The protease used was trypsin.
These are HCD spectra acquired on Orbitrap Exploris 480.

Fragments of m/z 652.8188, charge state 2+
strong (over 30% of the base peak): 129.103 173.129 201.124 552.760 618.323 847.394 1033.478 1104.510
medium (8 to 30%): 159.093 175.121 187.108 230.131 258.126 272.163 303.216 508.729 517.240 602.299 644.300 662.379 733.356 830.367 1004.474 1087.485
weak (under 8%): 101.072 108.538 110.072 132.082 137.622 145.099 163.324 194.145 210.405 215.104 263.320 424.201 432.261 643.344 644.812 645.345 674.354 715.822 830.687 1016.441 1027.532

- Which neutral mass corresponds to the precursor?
  1303.623 Da, which is the difference m/z − 1.00728 multiplied by 2.

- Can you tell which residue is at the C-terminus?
  R, arginine.

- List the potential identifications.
  TVAWNDGEEKR
Confidence in the match: near certain, 99%

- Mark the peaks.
  159.093 -> immonium W, 173.129 -> a2, 175.121 -> y1, 201.124 -> b2, 230.131 -> internal-AW-CO, 258.126 -> internal-AW, 272.163 -> b3, 303.216 -> y2, 424.201 -> y7(2+), 432.261 -> y3, 508.729 -> y8-NH3(2+), 517.240 -> y8(2+), 552.760 -> y9(2+), 602.299 -> y10(2+), 618.323 -> y5, 644.300 -> precursor-NH3(2+), 733.356 -> y6, 830.367 -> y7-NH3, 847.394 -> y7, 1016.441 -> y8-NH3, 1033.478 -> y8, 1087.485 -> y9-NH3, 1104.510 -> y9

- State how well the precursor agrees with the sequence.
  +5.6 ppm, based on a calculated m/z of 652.8151.

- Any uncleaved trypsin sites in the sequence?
  Missed cleavages: 1; C-terminal to K10.

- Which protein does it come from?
  Sigma-E processing peptidase SpoIIGA (DEACI_0182, A0A8S0X118), residues 329 to 339.

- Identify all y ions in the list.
  y1, y2, y3, y5, y6, y7, y8, y9 and y10.